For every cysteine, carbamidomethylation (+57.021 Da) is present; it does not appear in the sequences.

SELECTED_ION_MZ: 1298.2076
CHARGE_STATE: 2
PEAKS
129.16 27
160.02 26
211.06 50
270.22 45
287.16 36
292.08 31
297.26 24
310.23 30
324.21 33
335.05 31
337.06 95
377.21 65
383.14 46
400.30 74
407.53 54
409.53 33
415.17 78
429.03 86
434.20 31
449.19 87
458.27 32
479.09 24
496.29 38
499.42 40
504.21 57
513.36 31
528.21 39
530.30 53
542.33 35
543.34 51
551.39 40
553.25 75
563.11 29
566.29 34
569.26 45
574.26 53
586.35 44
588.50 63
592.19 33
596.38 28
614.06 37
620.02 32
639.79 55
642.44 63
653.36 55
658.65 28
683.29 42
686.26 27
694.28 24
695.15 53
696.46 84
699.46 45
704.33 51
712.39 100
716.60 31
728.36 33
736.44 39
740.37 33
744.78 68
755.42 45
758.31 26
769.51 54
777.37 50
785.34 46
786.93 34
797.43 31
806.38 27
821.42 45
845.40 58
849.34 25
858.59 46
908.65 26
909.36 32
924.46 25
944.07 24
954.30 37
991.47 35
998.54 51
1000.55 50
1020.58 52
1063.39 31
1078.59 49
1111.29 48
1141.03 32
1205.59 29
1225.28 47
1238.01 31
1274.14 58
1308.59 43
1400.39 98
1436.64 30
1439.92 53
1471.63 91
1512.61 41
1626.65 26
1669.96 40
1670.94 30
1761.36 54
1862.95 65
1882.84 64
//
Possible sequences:
- TANLWLGGLPVSILDTVTSYSLFK, fairly confident
Elemental formula: C122H191N27O35; Theoretical neutral mass: 2594.3996 Da; Precursor neutral mass: 2594.401 Da; Order not fixed by the main ion series: T1-N3, G7-L9, P10-S12, I13-T18, S19-S21, L22-K24
Explained peaks: 407.53 [y_3], 744.78 [y_6], 694.28 [y_12^2], 1669.96 [y_15], 287.16 [b_3], 400.30 [b_4], 586.35 [b_5], 699.46 [b_6], 129.16 [y_1-H2O], 908.65 [b_9-H2O], 1670.94 [y_15 M+1]

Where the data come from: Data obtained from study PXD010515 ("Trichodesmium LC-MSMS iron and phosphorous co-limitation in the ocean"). The sample material stems from Trichodesmium erythraeum IMS101. Conditions of this sample: strain: IMS101. The proteins were cleaved with trypsin. Spectra from Orbitrap Fusion. Fragment m/z values are accurate only to about 0.5.